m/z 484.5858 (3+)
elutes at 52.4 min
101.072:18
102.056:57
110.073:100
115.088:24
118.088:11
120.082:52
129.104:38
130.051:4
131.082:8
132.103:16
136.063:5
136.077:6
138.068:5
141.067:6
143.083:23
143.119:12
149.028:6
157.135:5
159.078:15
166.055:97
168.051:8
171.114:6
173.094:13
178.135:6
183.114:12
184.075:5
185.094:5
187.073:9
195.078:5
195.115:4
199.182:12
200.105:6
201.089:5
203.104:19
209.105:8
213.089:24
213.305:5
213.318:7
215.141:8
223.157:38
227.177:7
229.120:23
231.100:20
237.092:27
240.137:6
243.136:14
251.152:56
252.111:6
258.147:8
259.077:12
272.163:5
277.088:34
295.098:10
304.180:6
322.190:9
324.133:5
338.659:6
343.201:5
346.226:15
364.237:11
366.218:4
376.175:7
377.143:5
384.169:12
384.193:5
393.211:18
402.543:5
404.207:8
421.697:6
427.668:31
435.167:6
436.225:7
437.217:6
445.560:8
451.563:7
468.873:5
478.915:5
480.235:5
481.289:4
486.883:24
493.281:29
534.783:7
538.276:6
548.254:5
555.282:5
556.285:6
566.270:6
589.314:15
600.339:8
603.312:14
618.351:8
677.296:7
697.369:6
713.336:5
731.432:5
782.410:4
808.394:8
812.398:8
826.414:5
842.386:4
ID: HLLEFGEKNHEV
Est. probability: 0.99
Molecular formula: C65H98N18O20 | Monoisotopic mass: 1450.7205 Da | Share of listed intensity explained: 33% | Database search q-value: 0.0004 | From protein: Transcription factor IIIB 90 kDa subunit (BRF1, Q92994) | Species: Homo sapiens | Residues the ladder does not order: H1-L2, K8-N9
Annotation:
102.056 Imm-E
110.073 Imm-H
118.088 y1
120.082 Imm-F
223.157 a2
229.120 y2-H2O
251.152 b2
346.226 b3-H2O
364.237 b3
384.193 y3
478.915 p-NH3(3+)
480.235 y8(2+)
493.281 b4
534.783 b9(2+)
603.312 b10(2+)
697.369 b6
812.398 y7
826.414 b7

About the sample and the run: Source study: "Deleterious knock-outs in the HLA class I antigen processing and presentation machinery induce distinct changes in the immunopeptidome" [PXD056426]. The sample was obtained from Homo sapiens. Conditions of this sample: strain: HAP1; material: cultured cells; extract: HLA class I immunopeptides (W6/32 immunoprecipitation). A protease was not used on the sample before the peptides were measured. Fragmentation: HCD; instrument: Q Exactive HF.